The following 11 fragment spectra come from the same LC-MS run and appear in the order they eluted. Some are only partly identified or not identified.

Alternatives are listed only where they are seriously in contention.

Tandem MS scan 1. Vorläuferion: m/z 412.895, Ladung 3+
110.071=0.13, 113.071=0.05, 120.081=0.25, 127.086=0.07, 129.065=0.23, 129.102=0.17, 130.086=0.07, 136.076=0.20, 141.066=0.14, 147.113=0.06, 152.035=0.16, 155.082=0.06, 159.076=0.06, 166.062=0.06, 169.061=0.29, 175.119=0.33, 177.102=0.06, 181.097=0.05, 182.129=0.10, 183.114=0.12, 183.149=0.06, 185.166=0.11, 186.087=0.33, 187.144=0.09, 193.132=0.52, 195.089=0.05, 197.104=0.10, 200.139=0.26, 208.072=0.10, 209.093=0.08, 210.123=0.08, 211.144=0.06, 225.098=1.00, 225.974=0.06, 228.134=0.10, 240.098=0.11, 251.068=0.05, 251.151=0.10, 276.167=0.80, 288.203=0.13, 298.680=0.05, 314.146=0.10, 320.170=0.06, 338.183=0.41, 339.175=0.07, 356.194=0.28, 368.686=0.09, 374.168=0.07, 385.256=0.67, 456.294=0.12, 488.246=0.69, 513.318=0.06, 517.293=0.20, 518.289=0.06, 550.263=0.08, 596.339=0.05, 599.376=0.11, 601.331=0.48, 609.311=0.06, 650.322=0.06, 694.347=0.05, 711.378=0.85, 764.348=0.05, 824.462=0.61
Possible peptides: {"GQQVLDT(-18.01)GAPIR": "likely", "GQQVLD(-18.01)TGAPIR": "unlikely"}
These differ only in where the modification sits.
Observed mass: 1235.663 Da
Ions assigned (best match): 169.061: b2-NH3, 175.119: y1, 186.087: b2, 193.132: y3++, 288.203: y2, 298.680: y6++, 314.146: b3, 356.194: y7++, 385.256: y3, 456.294: y4, 513.318: y5, 517.293: y10-H2O++, 694.347: y7-NH3, 711.378: y7, 824.462: y8

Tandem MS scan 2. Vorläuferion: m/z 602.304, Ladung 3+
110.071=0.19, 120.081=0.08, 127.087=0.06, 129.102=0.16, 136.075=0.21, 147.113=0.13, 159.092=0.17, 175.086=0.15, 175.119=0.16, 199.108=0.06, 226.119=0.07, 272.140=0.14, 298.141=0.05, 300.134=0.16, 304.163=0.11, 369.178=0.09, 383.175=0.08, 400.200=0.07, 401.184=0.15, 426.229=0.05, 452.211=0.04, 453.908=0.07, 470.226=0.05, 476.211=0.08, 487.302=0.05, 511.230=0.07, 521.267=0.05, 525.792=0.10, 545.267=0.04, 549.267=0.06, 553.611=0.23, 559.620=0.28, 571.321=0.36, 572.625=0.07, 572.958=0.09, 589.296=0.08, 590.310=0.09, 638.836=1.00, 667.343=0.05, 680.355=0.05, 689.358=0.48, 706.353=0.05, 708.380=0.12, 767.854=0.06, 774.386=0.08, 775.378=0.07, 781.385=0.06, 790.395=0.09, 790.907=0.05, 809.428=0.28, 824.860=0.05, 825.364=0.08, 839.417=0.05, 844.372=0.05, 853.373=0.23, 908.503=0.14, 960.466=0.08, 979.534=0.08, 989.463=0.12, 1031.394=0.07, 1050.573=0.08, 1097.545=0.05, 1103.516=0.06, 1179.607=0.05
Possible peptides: {"AGPW(+15.99)TPEAAVTHPEAVR": "probable"}
Molecular formula: C80H121N23O25
Intensity explained: 60%
Observed mass: 1803.890 Da
Ions assigned: 110.071: H immonium, 159.092: W immonium, 175.119: y1, 199.108: int TP, 226.119: b3, 272.140: int PW(+15.99)-CO, 298.141: int PEA, 300.134: int PW(+15.99), 369.178: int PEAA, 383.175: int PW(+15.99)T-H2O, 401.184: int PW(+15.99)T, 511.230: b5-H2O, 525.792: y10++, 559.620: y15+++, 571.321: y5, 590.310: y11++, 638.836: y12++, 680.355: y13-H2O++, 689.358: y13++, 708.380: y6, 781.385: y14-H2O++, 790.395: y14++, 809.428: y7, 908.503: y8, 979.534: y9, 1050.573: y10, 1179.607: y11

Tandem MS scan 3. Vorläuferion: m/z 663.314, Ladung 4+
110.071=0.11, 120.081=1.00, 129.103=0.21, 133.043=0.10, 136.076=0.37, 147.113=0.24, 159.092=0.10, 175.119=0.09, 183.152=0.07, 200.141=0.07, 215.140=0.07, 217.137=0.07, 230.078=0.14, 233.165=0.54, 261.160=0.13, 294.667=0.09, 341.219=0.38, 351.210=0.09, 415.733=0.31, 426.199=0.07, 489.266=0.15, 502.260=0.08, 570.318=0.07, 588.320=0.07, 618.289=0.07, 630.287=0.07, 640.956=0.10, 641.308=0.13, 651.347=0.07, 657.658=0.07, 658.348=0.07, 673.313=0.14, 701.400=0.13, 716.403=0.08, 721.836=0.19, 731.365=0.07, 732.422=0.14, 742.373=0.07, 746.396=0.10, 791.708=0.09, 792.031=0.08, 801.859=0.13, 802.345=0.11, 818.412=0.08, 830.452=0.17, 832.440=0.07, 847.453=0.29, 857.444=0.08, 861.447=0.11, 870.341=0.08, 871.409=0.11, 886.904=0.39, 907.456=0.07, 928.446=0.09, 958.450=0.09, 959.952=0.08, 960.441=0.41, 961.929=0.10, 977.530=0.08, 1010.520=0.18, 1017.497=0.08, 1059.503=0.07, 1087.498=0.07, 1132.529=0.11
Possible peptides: {"FIQDNIFGIC(+57.02)PHMTDDN(+0.98)KDQLK": "likely", "FIQDNIFGIC(+57.02)PHMTDDNKDQ(+0.98)LK": "unlikely"}
These differ only in where the modification sits.
Observed mass: 2649.227 Da
Ions assigned (best match): 110.071: H immonium, 120.081: F immonium, 129.103: y1-H2O, 133.043: C(cam) immonium, 147.113: y1, 230.078: int DN, 233.165: a2, 261.160: b2, 618.289: b5, 673.313: y11++, 721.836: b12++, 731.365: b6, 746.396: y6, 801.859: y13++, 861.447: y7, 886.904: y15++, 958.450: y8-H2O, 960.441: y16++, 1059.503: y9-H2O

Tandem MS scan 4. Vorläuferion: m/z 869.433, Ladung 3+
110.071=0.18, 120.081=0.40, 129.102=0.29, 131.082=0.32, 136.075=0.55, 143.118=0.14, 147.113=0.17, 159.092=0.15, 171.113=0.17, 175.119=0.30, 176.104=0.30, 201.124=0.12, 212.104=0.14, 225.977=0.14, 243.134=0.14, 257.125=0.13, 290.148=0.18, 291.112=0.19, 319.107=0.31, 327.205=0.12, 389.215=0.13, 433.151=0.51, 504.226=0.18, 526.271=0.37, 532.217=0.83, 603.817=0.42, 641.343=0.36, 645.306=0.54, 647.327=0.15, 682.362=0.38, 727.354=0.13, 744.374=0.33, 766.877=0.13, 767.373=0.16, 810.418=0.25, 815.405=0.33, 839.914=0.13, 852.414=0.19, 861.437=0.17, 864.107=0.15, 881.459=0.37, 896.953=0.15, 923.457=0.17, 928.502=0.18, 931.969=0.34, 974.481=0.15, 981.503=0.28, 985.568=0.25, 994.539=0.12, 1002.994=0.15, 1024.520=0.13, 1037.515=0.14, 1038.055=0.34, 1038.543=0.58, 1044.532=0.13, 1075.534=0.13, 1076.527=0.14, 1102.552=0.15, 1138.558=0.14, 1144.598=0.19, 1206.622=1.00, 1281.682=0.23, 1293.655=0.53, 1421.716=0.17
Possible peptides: {"(+57.02)-TC(+57.02)NVLVALEQQSPDIAQGVHVDR": "probable"}
Molecular formula: C109H180N34O38S
Intensity explained: 66%
Observed mass: 2605.277 Da
Ions assigned: 110.071: H immonium, 131.082: a1, 143.118: int VA-CO, 171.113: int VA, 175.119: y1, 243.134: int LE, 257.125: int QQ, 290.148: y2, 291.112: a2, 319.107: b2, 327.205: int NVL, 389.215: y3, 433.151: b3, 504.226: a4, 526.271: y4, 532.217: b4, 603.817: y11++, 645.306: b5, 647.327: y12++, 682.362: y6, 727.354: b6-NH3, 744.374: b6, 766.877: y14-NH3++, 767.373: y14-NH3++ isotope, 810.418: y7, 815.405: b7, 839.914: y15++, 881.459: y8, 923.457: y17-NH3++, 928.502: b8, 931.969: y17++, 981.503: y18++, 994.539: y9, 1038.055: y19++, 1144.598: y21++, 1206.622: y11, 1293.655: y12, 1421.716: y13

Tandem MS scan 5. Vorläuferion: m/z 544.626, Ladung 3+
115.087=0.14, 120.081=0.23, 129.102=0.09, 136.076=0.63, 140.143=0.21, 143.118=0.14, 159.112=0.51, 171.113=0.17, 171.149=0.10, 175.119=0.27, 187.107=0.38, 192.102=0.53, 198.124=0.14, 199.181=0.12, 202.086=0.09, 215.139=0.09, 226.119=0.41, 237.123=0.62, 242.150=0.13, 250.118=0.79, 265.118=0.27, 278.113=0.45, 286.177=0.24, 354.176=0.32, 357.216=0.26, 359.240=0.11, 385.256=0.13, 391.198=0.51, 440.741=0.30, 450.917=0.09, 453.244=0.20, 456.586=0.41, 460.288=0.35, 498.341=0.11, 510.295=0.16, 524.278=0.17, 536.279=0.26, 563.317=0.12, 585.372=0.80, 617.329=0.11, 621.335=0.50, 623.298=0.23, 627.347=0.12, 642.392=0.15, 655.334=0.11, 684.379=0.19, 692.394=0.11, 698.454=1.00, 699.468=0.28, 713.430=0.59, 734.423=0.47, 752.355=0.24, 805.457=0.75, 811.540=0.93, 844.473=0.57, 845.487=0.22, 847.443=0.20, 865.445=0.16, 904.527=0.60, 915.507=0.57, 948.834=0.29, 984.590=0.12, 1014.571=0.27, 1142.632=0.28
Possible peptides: {"YTPQQVAMAT(-18.01)VTALR": "probable"}
Molecular formula: C72H118N20O21S
Intensity explained: 31%
Observed mass: 1630.856 Da
Ions assigned: 136.076: Y immonium, 175.119: y1, 237.123: a2, 265.118: b2, 286.177: int TAL, 354.176: int PQQ, 357.216: y7++, 359.240: y3, 453.244: int PQQV, 456.586: y13+++, 460.288: y4, 642.392: y6, 684.379: y13++, 713.430: y7, 844.473: y8, 915.507: y9, 1014.571: y10, 1142.632: y11

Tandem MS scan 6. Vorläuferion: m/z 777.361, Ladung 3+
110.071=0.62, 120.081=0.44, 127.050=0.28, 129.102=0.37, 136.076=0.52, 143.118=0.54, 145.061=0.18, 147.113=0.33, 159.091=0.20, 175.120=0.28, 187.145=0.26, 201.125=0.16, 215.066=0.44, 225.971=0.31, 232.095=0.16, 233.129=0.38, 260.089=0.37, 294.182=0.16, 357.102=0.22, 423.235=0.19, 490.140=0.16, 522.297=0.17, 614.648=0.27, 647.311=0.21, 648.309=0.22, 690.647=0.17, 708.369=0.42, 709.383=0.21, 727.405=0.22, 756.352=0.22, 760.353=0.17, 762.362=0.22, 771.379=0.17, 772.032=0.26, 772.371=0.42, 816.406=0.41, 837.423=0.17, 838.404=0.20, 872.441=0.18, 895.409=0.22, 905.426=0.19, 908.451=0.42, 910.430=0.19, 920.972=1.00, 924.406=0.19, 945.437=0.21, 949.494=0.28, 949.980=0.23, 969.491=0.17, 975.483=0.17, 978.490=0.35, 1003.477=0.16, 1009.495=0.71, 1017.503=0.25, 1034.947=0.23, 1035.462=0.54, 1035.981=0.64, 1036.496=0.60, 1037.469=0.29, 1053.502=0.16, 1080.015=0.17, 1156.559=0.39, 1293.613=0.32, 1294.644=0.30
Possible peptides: {"(+57.02)-DSDDPLSHIHFTAEGEVTFR": "possible", "D(+57.02)SDDPLSHIHFTAEGEVTFR": "unlikely"}
These differ only in where the modification sits.
Observed mass: 2329.061 Da
Ions assigned (best match): 110.071: H immonium, 120.081: F immonium, 145.061: a1, 175.120: y1, 201.125: int LS, 232.095: a2, 260.089: b2, 357.102: b3-H2O, 423.235: y3, 490.140: b4, 522.297: y4, 647.311: y11++, 708.369: y6, 772.371: y13++, 837.423: y7, 872.441: y15++, 908.451: y8, 920.972: y16++, 945.437: b17-H2O++, 969.491: y17-H2O++, 978.490: y17++, 1009.495: y9, 1035.981: y18++, 1037.469: b9, 1156.559: y10, 1293.613: y11

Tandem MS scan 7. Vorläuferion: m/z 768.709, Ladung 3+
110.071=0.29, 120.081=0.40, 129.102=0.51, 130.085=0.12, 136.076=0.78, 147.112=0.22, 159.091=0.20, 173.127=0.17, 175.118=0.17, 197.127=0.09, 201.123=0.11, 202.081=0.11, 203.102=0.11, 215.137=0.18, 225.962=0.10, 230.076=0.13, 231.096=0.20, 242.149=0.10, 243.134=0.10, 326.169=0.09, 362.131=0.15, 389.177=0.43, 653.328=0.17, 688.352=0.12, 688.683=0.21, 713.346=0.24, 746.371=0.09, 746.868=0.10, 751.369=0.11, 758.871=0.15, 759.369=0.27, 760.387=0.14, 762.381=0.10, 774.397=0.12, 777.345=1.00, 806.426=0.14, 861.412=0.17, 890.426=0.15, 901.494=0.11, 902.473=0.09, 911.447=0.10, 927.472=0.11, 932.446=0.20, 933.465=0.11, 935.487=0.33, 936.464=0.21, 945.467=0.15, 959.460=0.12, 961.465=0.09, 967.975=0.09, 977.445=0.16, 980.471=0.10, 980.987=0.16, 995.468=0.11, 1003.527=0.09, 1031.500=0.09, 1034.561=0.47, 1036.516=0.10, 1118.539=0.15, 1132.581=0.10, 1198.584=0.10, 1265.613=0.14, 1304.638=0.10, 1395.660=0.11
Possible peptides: {"IGPGGLDPVEVYESLPEEM(+15.99)QK at M+1": "probable"}
Molecular formula: C101H159N23O36S
Intensity explained: 44%
Observed mass: 2303.105 Da (M+1 peak)
Ions assigned: 129.102: y1-H2O, 130.085: y1-NH3, 136.076: Y immonium, 147.112: y1, 326.169: int LDP, 389.177: y6++, 713.346: y6-CH4SO, 762.381: precursor-H2O+++, 777.345: y6, 806.426: b9, 890.426: y7, 935.487: b10, 959.460: y8-H2O, 961.465: y16++, 977.445: y8, 1034.561: b11, 1304.638: y11-CH4SO, 1395.660: b14-H2O

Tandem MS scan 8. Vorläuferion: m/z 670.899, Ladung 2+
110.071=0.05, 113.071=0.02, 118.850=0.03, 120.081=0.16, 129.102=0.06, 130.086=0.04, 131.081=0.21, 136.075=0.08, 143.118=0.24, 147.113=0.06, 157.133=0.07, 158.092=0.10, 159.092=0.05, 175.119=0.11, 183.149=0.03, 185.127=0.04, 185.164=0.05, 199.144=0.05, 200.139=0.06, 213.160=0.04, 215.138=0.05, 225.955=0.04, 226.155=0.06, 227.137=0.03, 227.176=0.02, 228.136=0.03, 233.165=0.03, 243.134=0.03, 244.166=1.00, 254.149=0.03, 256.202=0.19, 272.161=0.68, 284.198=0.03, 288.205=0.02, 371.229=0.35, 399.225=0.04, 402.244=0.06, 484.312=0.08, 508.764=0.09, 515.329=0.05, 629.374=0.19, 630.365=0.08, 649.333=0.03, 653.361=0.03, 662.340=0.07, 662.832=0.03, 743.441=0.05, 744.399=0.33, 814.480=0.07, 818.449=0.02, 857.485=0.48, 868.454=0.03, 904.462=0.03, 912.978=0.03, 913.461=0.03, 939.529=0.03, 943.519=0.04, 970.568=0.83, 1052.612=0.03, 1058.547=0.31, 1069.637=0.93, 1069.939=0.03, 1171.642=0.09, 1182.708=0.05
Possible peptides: {"(+57.02)-TLVLLDNLNIR": "possible"}
Observed mass: 1339.783 Da
Ions assigned: 131.081: a1, 158.092: y1-NH3, 175.119: y1, 185.164: int LV-CO, 200.139: int NL-CO, 213.160: int LV, 227.176: int LL, 228.136: int NL, 244.166: a2, 254.149: b2-H2O, 272.161: b2, 288.205: y2, 371.229: b3, 402.244: y3, 484.312: b4, 515.329: y4, 629.374: y5, 744.399: y6, 857.485: y7, 970.568: y8, 1052.612: y9-NH3, 1069.637: y9

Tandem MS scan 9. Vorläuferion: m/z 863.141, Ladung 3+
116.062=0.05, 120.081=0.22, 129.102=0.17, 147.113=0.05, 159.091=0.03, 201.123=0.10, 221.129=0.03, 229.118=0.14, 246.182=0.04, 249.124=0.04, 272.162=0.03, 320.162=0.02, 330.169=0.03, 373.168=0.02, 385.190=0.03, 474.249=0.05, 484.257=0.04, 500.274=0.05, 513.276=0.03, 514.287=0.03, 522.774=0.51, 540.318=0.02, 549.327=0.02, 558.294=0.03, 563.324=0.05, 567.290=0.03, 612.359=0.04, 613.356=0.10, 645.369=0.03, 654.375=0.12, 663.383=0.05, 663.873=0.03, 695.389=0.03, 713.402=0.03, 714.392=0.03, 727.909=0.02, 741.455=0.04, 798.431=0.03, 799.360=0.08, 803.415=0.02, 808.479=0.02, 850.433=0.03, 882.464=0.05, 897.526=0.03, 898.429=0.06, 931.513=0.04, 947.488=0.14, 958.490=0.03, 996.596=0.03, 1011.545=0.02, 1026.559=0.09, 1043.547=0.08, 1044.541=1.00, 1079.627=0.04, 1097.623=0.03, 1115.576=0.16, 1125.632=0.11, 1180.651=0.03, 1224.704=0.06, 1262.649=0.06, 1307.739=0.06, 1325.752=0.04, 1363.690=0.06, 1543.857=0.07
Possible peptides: no reliable match
Observed mass: 2586.401 Da

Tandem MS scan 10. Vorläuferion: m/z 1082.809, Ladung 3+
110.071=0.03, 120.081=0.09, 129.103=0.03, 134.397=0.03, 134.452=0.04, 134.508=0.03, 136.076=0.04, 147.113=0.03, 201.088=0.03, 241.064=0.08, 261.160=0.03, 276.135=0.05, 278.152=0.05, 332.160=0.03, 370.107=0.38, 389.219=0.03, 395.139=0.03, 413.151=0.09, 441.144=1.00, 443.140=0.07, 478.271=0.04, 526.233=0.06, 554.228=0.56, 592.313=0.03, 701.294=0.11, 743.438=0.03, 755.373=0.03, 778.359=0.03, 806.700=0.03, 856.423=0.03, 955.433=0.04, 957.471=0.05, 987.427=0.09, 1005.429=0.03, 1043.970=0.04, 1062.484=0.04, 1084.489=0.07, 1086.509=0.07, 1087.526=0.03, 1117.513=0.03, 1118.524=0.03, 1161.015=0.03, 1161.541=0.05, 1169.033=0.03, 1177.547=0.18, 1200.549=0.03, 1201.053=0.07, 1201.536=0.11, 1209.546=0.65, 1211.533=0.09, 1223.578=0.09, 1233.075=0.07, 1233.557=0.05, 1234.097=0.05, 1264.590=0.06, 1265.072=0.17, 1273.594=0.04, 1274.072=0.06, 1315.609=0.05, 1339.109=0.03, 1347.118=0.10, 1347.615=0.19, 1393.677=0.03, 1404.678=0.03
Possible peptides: {"C(+39.99)PEALFQPSFLGM(+15.99)ESC(+57.02)GIHETTYNSIMK": "likely"}
Observed mass: 3245.405 Da
Ions assigned: 110.071: H immonium, 120.081: F immonium, 129.103: y1-H2O, 136.076: Y immonium, 147.113: y1, 201.088: int EA, 241.064: b2, 261.160: int LF, 276.135: int FQ, 278.152: y2, 332.160: int PSF, 370.107: b3, 389.219: int LFQ, 413.151: a4, 441.144: b4, 478.271: y4, 526.233: a5, 554.228: b5, 592.313: y5, 701.294: b6, 755.373: y6, 856.423: y7, 957.471: y8, 987.427: y17++, 1043.970: y18++, 1086.509: y9, 1117.513: y19++, 1161.015: y20++, 1177.547: y21-CH4SO++, 1200.549: y21-H2O++, 1201.053: y21-H2O++ isotope, 1209.546: y21++, 1223.578: y10, 1265.072: y22-NH3++, 1273.594: b11, 1347.118: y23++, 1347.615: y23++ isotope, 1393.677: y12

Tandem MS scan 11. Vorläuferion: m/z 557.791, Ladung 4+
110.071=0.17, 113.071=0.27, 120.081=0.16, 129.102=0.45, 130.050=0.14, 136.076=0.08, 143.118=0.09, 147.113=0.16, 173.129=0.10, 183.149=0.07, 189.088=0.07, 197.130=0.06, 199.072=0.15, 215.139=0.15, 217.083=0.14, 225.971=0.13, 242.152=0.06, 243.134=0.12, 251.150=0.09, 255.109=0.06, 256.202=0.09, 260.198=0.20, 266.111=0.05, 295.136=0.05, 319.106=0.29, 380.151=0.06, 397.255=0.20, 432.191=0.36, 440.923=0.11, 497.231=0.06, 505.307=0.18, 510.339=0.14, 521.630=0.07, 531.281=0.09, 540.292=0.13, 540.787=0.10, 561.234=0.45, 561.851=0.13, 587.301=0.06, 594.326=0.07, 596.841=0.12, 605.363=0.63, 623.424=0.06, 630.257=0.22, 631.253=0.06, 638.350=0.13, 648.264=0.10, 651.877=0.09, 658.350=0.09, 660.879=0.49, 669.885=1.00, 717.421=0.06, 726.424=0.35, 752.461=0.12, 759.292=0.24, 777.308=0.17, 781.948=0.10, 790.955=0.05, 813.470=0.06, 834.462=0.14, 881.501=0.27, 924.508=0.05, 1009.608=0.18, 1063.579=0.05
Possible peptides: {"(+57.02)-M(+15.99)NLESEIESLKEELIHLK": "likely"}
Observed mass: 2227.135 Da
Ions assigned: 110.071: H immonium, 129.102: y1-H2O, 147.113: y1, 189.088: int ES-CO, 199.072: int ES-H2O, 215.139: int LE-CO, 217.083: int ES, 243.134: int LE, 251.150: int IH, 255.109: b2-CH4SO, 260.198: y2, 319.106: b2, 397.255: y3, 432.191: b3, 497.231: b4-CH4SO, 505.307: y8++, 510.339: y4, 561.234: b4, 561.851: y9++, 605.363: y10++, 623.424: y5, 630.257: b5-H2O, 648.264: b5, 660.879: y11-H2O++, 669.885: y11++, 717.421: y12-H2O++, 726.424: y12++, 752.461: y6, 759.292: b6-H2O, 777.308: b6, 781.948: y13-H2O++, 790.955: y13++, 834.462: y14++, 881.501: y7, 1009.608: y8

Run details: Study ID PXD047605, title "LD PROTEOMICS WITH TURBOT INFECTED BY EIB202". organism=Scophthalmus maximus. Recorded for this sample: material: liver lipid droplets; time: 48 hours post-injection; treatment: PBS injection (control). Peptides were generated by digestion with trypsin. The mass spectrometer used was Q Exactive HF, with HCD as the fragmentation method.